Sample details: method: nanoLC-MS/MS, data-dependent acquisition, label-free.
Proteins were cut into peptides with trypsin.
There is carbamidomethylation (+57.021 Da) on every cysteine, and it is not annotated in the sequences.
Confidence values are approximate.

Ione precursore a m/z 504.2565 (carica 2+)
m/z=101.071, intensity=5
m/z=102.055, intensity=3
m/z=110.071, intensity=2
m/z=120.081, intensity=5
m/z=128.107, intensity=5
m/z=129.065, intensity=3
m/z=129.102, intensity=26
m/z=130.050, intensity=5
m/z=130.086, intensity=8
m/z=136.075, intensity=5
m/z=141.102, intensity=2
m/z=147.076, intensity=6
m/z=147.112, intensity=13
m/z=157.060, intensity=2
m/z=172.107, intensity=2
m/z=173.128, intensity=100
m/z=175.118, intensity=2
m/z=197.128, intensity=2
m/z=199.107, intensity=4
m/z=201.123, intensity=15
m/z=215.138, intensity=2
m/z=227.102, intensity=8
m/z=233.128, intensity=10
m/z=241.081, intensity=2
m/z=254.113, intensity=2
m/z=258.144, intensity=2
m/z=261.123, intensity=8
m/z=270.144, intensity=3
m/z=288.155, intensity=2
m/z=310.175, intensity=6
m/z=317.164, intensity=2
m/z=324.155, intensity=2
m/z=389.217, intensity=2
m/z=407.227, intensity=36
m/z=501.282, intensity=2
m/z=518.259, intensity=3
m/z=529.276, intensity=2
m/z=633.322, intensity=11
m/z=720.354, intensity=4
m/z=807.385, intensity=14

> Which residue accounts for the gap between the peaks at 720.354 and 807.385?
The gap equals 87.031 and corresponds to serine (S), which has a residue mass of 87.032.

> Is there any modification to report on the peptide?
No reportable modification.

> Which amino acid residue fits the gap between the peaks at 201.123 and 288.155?
Observed 87.032, residue mass 87.032, matched to serine (S).

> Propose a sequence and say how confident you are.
{"SLSSPEPYK": "99%"}

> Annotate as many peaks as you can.
102.055 Imm-E, 129.102 y1-H2O, 130.086 y1-NH3, 136.075 Imm-Y, 147.112 y1, 173.128 a2, 199.107 int. PE-CO, 201.123 b2, 227.102 int. PE, 233.128 int. PY-CO, 261.123 int. PY, 270.144 b3-H2O, 288.155 b3, 310.175 y2, 317.164 y5 2+, 324.155 int. PEP, 389.217 y3-H2O, 407.227 y3, 518.259 y4-H2O, 633.322 y5, 720.354 y6, 807.385 y7

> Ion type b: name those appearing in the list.
b2 and b3.

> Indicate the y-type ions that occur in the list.
y1, y2, y3, y5, y6 and y7.